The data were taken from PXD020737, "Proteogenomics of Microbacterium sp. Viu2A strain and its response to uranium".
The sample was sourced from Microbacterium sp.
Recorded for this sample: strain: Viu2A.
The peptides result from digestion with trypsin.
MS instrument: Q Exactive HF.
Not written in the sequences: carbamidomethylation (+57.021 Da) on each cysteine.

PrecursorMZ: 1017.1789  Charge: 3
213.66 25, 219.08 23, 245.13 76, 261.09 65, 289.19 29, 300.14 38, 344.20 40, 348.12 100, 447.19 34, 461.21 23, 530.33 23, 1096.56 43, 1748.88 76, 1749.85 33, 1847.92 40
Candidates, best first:
1. VSMELGGNAPFVVFDDADLDKAVEGALAAK [tentative, 60%]
Neutral mass: 3048.515 Da
Interpreted peaks: 289.19 y3 | 300.14 b3-18 | 344.20 int PFV | 348.12 int SME | 447.19 b4 | 461.21 int SMEL | 530.33 y6 | 1748.88 y17 | 1847.92 y18